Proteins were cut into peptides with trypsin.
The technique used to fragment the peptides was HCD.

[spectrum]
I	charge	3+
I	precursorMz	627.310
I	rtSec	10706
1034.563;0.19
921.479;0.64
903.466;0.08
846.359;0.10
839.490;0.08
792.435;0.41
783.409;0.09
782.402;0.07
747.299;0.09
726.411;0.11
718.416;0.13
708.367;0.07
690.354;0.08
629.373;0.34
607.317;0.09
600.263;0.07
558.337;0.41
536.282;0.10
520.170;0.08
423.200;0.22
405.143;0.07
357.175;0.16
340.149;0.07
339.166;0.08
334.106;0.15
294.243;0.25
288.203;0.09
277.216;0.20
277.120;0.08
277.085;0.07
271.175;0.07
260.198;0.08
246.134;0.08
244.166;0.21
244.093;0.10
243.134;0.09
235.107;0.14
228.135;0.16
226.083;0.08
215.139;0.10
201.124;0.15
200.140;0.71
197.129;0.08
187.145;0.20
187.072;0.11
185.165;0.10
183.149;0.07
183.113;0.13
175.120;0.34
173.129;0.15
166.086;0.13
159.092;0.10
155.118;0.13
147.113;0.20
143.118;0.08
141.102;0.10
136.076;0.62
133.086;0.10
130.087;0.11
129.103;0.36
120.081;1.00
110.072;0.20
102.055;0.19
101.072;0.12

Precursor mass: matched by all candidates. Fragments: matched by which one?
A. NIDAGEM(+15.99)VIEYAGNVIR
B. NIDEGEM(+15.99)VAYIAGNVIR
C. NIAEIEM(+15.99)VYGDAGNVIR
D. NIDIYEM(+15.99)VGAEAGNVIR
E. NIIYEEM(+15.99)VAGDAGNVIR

Choice A, NIDAGEM(+15.99)VIEYAGNVIR. Matched b and y ions by option: 11 for A, 5 for B, 5 for C, 5 for D and 5 for E.

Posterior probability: 99%
What each peak is: y1 (175.120); y2 (288.203); y5 (558.337); y6 (629.373); y7 (792.435); y8 (921.479); y9 (1034.563); b2 (228.135); b6 (600.263); b7 (747.299); b8 (846.359); y2-NH3 (271.175); y8-H2O (903.466); a2 (200.140); internal DAG (244.093); internal GEM(+15.99) (334.106); internal IDAG (357.175); internal AGEM(+15.99) (405.143); E immonium (102.055); Y immonium (136.076)